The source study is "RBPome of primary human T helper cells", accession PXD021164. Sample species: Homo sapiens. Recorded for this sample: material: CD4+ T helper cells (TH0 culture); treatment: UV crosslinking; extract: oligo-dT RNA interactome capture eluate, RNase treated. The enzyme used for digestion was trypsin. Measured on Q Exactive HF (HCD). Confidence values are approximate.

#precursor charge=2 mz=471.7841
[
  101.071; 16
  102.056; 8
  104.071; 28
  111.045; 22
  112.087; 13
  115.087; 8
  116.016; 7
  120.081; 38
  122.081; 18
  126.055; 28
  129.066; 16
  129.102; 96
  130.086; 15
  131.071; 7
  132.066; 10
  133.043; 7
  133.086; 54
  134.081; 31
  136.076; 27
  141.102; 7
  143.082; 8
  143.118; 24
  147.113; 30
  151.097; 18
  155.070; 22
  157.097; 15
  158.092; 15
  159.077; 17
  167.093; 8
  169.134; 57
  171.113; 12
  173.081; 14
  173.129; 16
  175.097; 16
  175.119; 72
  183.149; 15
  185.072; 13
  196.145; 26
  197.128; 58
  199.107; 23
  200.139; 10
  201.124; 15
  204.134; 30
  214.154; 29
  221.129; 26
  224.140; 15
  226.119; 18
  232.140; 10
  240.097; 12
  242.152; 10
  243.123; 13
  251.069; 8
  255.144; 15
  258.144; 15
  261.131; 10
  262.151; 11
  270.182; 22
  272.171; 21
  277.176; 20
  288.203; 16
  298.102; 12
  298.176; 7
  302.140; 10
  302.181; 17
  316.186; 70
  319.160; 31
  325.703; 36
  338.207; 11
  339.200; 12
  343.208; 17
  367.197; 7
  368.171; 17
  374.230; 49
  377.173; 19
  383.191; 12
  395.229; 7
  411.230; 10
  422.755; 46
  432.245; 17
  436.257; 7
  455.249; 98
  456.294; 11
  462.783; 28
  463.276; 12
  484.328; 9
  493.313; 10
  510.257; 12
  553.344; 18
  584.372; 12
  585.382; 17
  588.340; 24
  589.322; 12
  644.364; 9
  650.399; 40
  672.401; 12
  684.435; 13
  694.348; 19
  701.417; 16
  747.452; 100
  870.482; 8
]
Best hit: QILGVID[Carbamidomethyl]K - low, 40%
Neutral mass: 941.554 Da
What each peak is: 129.102 -> y1-18, 319.160 -> y2, 147.113 -> y1, 214.154 -> a2, 462.783 -> precursor-18(2+), 588.340 -> y5, 432.245 -> y3, 701.417 -> y6, 101.071 -> a1, 224.140 -> b2-18, 130.086 -> y1-17, 463.276 -> precursor-17(2+), 338.207 -> b3-17, 493.313 -> b5-18, 302.140 -> y2-17, 242.152 -> b2, 395.229 -> b4-17